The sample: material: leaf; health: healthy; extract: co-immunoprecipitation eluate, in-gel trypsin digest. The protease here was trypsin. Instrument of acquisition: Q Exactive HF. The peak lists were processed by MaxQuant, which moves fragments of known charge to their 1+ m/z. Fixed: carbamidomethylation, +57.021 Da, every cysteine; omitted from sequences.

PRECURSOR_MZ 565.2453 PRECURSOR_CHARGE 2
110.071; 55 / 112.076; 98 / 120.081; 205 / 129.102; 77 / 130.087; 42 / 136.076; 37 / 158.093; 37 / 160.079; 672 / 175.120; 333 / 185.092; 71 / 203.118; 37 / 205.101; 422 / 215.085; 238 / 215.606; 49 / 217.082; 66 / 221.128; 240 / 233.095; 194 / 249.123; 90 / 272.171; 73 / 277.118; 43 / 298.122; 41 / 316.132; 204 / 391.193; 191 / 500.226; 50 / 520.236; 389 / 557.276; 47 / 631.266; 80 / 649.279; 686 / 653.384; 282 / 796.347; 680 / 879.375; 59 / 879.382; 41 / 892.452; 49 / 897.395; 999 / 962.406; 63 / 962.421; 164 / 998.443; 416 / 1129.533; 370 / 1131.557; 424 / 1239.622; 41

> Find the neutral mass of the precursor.
1128.476 Da, i.e. (m/z − 1.00728) × 2.

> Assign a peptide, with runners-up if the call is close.
MTTFEESER
Confidence: 0.99
Runners-up: none close

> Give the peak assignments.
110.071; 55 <n/a> / 112.076; 98 <n/a> / 120.081; 205 <imm F> / 129.102; 77 <n/a> / 130.087; 42 <n/a> / 136.076; 37 <n/a> / 158.093; 37 <y1-NH3> / 160.079; 672 <n/a> / 175.120; 333 <y1> / 185.092; 71 <n/a> / 203.118; 37 <n/a> / 205.101; 422 <a2> / 215.085; 238 <b2-H2O> / 215.606; 49 <n/a> / 217.082; 66 <internal ES> / 221.128; 240 <internal TF-CO> / 233.095; 194 <b2> / 249.123; 90 <internal TF> / 272.171; 73 <n/a> / 277.118; 43 <internal FE> / 298.122; 41 <n/a> / 316.132; 204 <b3-H2O> / 391.193; 191 <y3> / 500.226; 50 <n/a> / 520.236; 389 <y4> / 557.276; 47 <n/a> / 631.266; 80 <y5-H2O> / 649.279; 686 <y5> / 653.384; 282 <n/a> / 796.347; 680 <y6> / 879.375; 59 <n/a> / 879.382; 41 <y7-H2O> / 892.452; 49 <n/a> / 897.395; 999 <y7> / 962.406; 63 <n/a> / 962.421; 164 <n/a> / 998.443; 416 <y8> / 1129.533; 370 <n/a> / 1131.557; 424 <n/a> / 1239.622; 41 <n/a>